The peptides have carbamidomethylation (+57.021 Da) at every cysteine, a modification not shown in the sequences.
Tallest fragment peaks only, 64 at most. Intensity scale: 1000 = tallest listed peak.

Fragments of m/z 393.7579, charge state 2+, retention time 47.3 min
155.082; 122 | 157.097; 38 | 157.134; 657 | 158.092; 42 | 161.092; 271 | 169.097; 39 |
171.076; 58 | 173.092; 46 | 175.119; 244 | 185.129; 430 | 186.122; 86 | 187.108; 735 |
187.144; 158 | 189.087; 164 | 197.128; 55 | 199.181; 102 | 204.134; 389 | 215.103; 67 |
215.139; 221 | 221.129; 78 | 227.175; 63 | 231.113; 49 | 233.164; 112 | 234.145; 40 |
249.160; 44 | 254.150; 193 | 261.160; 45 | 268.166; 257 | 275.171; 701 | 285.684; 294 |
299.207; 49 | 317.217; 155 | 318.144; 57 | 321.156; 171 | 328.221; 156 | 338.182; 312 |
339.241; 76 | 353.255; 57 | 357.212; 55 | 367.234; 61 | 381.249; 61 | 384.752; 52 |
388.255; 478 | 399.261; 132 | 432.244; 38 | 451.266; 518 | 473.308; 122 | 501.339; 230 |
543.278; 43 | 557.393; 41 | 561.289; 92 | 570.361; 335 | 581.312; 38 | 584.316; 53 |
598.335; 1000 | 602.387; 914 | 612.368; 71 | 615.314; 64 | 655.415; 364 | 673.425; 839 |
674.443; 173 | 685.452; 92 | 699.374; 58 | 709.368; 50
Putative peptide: IATLIAGK (confidence 0.99)
Elemental formula: C36H67N9O10
Calculated monoisotopic mass: 785.5011 Da
Precursor error: +0.2 ppm
Explained intensity: 57%
Bond coverage: 6 of 7
Protein match: Acetolactate synthase small subunit (ilvH, O67703)
Organism: Aquifex aeolicus
Precursor neutral mass: 785.501 Da
Ion assignments: int(AT-H2O) at 155.082, a2 at 157.134, int(AT) at 173.092, b2 at 185.129, y2-H2O at 186.122, y2-NH3 at 187.108, int(TL-CO) at 187.144, int(TL-H2O) at 197.128, int(LI-CO) at 199.181, y2 at 204.134, int(TL) at 215.139, int(LI) at 227.175, b3-H2O at 268.166, y3 at 275.171, int(TLI) at 328.221, b4-H2O at 381.249, precursor-H2O^2 at 384.752, y4 at 388.255, b4 at 399.261, y5 at 501.339, y6 at 602.387, y7-H2O at 655.415, y7 at 673.425

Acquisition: The biological source of the sample is Aquifex aeolicus. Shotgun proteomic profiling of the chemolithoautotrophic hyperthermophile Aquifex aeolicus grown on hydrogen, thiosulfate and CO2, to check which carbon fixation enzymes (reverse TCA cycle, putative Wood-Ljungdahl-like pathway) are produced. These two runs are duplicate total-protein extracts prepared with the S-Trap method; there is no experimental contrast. Enzyme: trypsin. Spectra were acquired by HCD fragmentation; the instrument was Q Exactive.